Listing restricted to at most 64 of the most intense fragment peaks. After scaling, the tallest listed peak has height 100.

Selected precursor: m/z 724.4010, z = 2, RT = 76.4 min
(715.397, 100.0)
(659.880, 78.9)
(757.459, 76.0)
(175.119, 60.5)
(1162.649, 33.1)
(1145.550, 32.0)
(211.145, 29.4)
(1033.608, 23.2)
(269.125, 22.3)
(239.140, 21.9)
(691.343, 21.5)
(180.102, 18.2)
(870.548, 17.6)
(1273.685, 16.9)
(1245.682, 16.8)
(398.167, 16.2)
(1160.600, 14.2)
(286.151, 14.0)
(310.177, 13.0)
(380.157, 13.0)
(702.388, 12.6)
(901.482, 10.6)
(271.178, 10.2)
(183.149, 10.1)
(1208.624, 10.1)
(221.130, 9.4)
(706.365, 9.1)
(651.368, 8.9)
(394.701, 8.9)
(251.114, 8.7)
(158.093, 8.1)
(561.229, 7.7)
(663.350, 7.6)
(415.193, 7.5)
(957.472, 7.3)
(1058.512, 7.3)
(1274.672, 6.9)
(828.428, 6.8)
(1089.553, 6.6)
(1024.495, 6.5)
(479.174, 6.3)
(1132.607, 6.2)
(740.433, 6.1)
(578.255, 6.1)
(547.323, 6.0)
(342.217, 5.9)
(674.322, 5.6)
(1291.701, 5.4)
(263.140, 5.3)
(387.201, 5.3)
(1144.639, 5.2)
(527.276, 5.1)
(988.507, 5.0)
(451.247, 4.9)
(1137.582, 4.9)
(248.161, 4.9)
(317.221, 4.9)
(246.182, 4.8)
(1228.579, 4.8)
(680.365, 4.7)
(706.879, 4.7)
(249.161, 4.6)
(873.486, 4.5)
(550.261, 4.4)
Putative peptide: EREYLPLSTALR
Match probability: 99%
Modified residues: none; Elemental formula: C64H106N18O20; Monoisotopic mass: 1446.7831 Da; Precursor error: +3.0 ppm; Matched intensity: 74%; Cleavages seen: 11 of 11; Taxon: Bombyx mori; Order not fixed by the main ion series: none
Ions assigned: 175.119 (y1) | 547.323 (y5) | 757.459 (y7) | 870.548 (y8) | 1033.608 (y9) | 1162.649 (y10) | 659.880 (y11²⁺) | 286.151 (b2) | 415.193 (b3) | 578.255 (b4) | 691.343 (b5) | 394.701 (b6²⁺) | 901.482 (b7) | 451.247 (b7²⁺) | 988.507 (b8) | 1089.553 (b9) | 1160.600 (b10) | 1273.685 (b11) | 158.093 (y1-NH3) | 271.178 (y2-NH3) | 342.217 (y3-NH3) | 740.433 (y7-NH3) | 1144.639 (y10-H2O) | 651.368 (y11-NH3²⁺) | 269.125 (b2-NH3) | 398.167 (b3-NH3) | 561.229 (b4-NH3) | 674.322 (b5-NH3) | 387.201 (a3) | 550.261 (a4) | 663.350 (a5) | 873.486 (a7) | 1132.607 (a10) | 1245.682 (a11) | 715.397 (prec-H2O²⁺) | 183.149 (int(LP-CO)) | 211.145 (int(LP))

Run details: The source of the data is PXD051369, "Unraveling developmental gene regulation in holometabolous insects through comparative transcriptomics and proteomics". The origin of the sample is Bombyx mori. Digested with trypsin. Spectra were recorded on Orbitrap Exploris 480 using HCD fragmentation.